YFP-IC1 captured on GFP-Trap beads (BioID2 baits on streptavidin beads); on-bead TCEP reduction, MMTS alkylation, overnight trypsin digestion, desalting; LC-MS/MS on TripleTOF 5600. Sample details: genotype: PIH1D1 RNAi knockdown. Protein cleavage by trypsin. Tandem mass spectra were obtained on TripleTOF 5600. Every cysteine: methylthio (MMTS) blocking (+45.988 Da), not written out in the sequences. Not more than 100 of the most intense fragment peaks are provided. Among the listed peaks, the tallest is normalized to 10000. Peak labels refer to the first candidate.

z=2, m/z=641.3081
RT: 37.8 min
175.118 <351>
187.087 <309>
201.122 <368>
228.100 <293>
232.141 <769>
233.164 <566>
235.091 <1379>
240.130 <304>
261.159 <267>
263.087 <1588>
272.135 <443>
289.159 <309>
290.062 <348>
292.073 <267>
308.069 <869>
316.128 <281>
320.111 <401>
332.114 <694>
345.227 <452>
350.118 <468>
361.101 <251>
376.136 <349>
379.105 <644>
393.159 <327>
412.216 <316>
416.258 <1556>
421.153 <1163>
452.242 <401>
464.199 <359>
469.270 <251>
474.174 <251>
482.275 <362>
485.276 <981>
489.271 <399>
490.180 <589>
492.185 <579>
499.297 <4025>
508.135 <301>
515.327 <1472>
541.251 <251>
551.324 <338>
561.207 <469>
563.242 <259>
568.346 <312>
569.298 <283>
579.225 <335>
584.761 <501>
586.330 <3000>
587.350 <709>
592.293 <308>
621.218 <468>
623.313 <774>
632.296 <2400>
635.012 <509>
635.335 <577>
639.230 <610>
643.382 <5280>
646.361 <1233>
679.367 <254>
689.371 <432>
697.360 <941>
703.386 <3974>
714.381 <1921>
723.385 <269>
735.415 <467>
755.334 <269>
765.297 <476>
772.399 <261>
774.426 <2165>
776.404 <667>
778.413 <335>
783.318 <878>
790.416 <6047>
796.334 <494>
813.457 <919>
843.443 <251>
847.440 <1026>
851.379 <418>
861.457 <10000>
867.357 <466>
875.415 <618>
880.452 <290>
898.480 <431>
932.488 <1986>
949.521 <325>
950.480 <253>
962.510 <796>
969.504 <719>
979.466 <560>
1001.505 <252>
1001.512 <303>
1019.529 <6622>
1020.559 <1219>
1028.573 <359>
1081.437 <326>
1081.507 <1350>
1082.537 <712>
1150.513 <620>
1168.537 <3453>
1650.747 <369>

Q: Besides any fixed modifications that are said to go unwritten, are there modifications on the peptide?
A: No, there is none to report.

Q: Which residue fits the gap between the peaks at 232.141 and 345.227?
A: The residue mass of leucine or isoleucine (L/I) is 113.084, which matches the gap of 113.086.

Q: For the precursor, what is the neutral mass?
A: (m/z − 1.00728) × 2 = 1280.602 Da.

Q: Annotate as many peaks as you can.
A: 175.118 is y_1; 232.141 is y_2; 235.091 is a_2; 263.087 is b_2; 290.062 is int. CGT-H2O; 308.069 is int. CGT; 320.111 is b_3; 345.227 is y_3; 393.159 is a_4; 416.258 is y_4; 421.153 is b_4; 490.180 is b_5-H2O; 515.327 is y_5; 584.761 is y_12²⁺; 621.218 is b_6-H2O; 632.296 is precursor-H2O²⁺; 639.230 is b_6; 643.382 is y_7; 774.426 is y_8; 843.443 is y_9-H2O; 861.457 is y_9; 962.510 is y_10; 1001.512 is y_11-H2O; 1019.529 is y_11; 1150.513 is y_12-H2O; 1168.537 is y_12

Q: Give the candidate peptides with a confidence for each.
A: ICGTSMGAVALGR (prob. 99%)